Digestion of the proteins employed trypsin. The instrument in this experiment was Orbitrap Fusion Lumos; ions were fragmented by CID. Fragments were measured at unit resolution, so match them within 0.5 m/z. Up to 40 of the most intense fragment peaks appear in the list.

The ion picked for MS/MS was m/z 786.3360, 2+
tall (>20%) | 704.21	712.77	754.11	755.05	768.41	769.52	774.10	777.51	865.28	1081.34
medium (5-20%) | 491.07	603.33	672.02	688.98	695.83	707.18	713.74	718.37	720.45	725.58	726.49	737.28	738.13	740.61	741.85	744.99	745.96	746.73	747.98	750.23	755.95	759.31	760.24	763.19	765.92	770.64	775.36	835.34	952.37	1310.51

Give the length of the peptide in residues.
The peptide is 11 residues long.

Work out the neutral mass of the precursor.
M = (m/z − 1.00728) × 2 = 1570.657 Da.

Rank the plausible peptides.
(tmtpro)-SDTEQSEDNNE [0.99]

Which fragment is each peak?
- 491.07: y4
- 707.18: y6
- 835.34: y7
- 737.28: b4
- 865.28: b5
- 952.37: b6
- 1081.34: b7
- 1310.51: b9
- 777.51: p-H2O²⁺
- 738.13: b4 isotope

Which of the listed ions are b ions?
b4, b5, b6, b7 and b9.

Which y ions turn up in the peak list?
y4, y6 and y7.

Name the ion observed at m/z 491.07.
m/z 491.07 = y4; the last 4 residues (DNNE), charge 1+.

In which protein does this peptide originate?
Ankyrin-2 (ANK2, Q01484), residues 3947 to 3957.